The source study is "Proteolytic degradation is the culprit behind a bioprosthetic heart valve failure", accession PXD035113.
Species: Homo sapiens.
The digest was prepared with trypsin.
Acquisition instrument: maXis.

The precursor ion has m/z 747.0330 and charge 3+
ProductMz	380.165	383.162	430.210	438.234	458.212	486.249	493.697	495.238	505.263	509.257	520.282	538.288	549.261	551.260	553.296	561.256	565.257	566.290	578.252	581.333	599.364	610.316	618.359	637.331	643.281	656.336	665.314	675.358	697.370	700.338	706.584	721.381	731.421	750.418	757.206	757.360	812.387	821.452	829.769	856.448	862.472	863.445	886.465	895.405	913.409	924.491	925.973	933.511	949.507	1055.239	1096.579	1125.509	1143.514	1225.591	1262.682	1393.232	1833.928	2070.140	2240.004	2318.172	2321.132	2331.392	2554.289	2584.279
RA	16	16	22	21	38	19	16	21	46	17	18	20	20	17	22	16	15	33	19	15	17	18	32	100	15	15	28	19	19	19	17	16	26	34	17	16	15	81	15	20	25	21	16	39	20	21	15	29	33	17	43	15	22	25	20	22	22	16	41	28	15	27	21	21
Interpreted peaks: int. TFM 380.165, y3 438.234, y4-NH3 549.261, y4 566.290, y5 637.331, y6 750.418, y7 821.452, b9-H2O 895.405, b9 913.409, y8 949.507, y9 1096.579, b11-H2O 1125.509, b11 1143.514
Leading candidate: GYGSTQATFMVFQALAQYQK [90%]
Theoretical neutral mass: 2238.0779 Da | Precursor mass error: -0.3 ppm | Bond coverage: 8 of 19 | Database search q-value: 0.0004 | Cleavage: one end was not made by the enzyme | Order not fixed by the main ion series: G1-F9, M10-V11, Y18-K20